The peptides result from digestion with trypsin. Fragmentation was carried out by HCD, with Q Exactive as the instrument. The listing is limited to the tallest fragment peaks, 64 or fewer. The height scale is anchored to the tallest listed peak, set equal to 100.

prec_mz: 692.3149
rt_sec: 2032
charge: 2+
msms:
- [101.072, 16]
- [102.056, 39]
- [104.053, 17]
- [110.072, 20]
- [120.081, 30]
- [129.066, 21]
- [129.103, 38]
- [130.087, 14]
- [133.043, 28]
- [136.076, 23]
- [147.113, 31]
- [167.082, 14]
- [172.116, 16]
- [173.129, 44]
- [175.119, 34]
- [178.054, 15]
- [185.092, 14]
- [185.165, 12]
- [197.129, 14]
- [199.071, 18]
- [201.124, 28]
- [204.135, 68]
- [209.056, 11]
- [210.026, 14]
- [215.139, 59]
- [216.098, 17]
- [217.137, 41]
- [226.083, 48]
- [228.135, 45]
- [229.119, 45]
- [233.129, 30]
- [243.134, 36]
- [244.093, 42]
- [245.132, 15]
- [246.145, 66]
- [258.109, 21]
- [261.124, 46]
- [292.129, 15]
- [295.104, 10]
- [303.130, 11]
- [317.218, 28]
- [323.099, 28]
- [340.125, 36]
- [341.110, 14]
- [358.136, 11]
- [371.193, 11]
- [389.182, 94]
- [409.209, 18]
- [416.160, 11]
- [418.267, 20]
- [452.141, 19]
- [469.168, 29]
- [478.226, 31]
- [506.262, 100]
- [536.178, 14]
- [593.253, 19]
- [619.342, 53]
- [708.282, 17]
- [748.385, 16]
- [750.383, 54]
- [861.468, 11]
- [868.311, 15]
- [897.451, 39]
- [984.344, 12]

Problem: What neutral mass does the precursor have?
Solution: Neutral mass: 1382.615 Da; formula: (m/z − 1.00728) × 2.

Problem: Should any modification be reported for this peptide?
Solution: No.

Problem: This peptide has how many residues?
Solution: A total of 12 residues.

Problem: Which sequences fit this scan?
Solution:
1. ENNEFMSNTIGK (prob. 0.99)

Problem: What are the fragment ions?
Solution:
147.11	y(1)
204.14	y(2)
317.22	y(3)
418.27	y(4)
619.34	y(6)
750.38	y(7)
897.45	y(8)
244.09	b(2)
358.14	b(3)
129.10	y(1)-H2O
130.09	y(1)-NH3
226.08	b(2)-H2O
340.13	b(3)-H2O
341.11	b(3)-NH3
469.17	b(4)-H2O
102.06	a(1)
216.10	a(2)
303.13	int SNT
104.05	imm. M
120.08	imm. F
Another precursor seems to contribute: MLAGELPSEC(cam)DC(cam)DDSSER/3 at m/z 690.94, with y(1) 175.12, b(2) 245.13, y(4) 478.23, y(5) 593.25, y(6) 708.28, y(7) 868.31